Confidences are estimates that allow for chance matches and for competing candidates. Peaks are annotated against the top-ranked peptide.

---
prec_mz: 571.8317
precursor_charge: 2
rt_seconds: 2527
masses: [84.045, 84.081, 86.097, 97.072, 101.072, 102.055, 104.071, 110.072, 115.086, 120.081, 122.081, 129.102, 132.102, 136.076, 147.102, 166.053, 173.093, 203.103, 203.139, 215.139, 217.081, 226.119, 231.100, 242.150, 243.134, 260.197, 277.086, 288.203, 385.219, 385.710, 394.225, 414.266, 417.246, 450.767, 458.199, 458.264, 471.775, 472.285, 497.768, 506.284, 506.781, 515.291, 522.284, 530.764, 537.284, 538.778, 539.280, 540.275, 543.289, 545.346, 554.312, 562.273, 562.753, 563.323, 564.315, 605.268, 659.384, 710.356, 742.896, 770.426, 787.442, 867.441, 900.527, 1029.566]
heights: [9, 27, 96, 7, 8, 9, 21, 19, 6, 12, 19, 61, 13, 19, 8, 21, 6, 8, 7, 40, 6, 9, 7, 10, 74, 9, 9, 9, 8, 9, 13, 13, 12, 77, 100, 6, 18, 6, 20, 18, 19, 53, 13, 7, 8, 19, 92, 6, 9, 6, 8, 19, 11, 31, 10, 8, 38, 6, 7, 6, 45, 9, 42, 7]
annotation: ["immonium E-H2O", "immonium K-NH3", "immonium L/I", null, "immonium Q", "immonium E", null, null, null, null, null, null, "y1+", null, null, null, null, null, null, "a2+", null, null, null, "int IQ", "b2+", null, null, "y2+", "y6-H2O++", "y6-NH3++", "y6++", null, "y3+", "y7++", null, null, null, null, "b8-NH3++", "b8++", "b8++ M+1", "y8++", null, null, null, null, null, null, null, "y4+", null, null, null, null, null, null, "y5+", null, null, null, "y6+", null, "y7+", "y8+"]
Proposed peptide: LEIQNKERL, firm, 99%
Modifications: none; Molecular formula: C49H87N15O16; Monoisotopic mass: 1141.6455 Da; Cleavages seen: 8 of 8; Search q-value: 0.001; Protein: Centromere protein P (CENPP, Q6IPU0); Position in protein: 123-131

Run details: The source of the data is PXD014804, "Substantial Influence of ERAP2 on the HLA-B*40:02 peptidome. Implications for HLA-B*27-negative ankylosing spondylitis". Source organism: Homo sapiens. Sample conditions: strain: HMy2.C1R transfected with HLA-B*40:02; material: B lymphoblastoid cells; extract: HLA class I-bound peptides (W6/32 immunoaffinity, acid elution). Proteolytic digestion was not part of the sample preparation. Measured on Q Exactive (HCD).